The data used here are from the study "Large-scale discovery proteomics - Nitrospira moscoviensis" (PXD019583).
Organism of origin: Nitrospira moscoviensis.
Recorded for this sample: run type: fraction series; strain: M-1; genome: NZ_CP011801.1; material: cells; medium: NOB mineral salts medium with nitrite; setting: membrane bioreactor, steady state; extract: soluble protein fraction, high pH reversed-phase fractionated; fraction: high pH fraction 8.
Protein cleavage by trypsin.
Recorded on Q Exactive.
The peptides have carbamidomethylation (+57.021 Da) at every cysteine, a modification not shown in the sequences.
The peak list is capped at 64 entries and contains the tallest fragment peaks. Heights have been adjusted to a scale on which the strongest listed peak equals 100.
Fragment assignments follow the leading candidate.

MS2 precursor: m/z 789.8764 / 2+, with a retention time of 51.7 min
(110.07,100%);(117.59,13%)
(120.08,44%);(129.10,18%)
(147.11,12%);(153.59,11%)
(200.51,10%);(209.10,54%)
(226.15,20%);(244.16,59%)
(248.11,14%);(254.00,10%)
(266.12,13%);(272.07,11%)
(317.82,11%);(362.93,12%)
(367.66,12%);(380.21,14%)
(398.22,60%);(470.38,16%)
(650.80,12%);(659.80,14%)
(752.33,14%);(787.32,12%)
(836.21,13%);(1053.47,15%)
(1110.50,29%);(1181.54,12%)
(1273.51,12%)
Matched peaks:
- 147.11: y1 +K
- 244.16: y2 +P
- 1053.47: y10
- 1110.50: y11 +G
- 1181.54: y12 +A
- 659.80: y13^2 +H
- 398.22: b3 +FLH
- 129.10: y1-H2O
- 226.15: y2-H2O
- 650.80: y13-H2O^2
- 380.21: b3-H2O
- 209.10: internal-HA
- 266.12: internal-HAG
- 110.07: imm. H
- 120.08: imm. F
Potential peptides:
1. FLHAGPGFGGSCFPK - very high, 99%
Molecular formula: C74H103N19O18S
Bonds covered: 6 of 14
Observed mass: 1577.738 Da
Residues whose order the peaks leave open: F1-L2, P6-F13